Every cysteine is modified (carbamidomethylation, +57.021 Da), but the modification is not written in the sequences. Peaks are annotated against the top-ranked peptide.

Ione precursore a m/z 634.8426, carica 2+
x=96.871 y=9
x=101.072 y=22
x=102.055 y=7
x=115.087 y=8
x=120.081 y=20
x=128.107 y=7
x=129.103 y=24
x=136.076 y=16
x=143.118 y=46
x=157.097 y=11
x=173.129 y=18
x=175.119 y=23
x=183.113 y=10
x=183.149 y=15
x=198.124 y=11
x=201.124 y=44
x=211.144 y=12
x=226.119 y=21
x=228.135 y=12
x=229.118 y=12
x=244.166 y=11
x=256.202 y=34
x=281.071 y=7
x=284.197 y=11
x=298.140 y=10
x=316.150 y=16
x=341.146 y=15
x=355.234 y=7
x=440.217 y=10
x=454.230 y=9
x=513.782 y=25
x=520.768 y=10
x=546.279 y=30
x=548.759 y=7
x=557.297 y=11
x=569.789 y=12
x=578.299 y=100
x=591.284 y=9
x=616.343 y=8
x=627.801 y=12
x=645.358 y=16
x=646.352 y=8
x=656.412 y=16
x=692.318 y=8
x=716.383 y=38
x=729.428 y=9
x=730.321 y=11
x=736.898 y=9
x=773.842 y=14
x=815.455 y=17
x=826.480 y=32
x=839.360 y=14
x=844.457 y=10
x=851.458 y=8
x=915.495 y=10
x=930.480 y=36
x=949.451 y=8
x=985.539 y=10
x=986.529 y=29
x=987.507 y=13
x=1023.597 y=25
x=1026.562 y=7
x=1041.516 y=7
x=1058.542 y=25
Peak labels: y1 +R at 175.119; y4 +GWQ at 546.279; y6 +AV at 716.383; y7 +V at 815.455; y8 +D at 930.480; y9 +Q at 1058.542; y10^2 +P at 578.299; b2 +LP at 211.144; b4 +QD at 454.230; y9-NH3 at 1041.516; y9-H2O^2 at 520.768; y10-NH3^2 at 569.789; a2 at 183.149; AVG internal at 228.135; PQD internal at 341.146; PQDV internal at 440.217; imm. Q at 101.072
Putative IDs:
1. LPQDVAVGWQR (confident)
Mods: none | Molecular formula: C57H89N17O16 | Precursor mass error: +2.6 ppm | Explained intensity: 36% | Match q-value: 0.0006

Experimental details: Conditions of this sample: organism: Synechococcus; treatment: cyanophage infection. The digest was prepared with trypsin. Data were collected with HCD fragmentation on Q Exactive.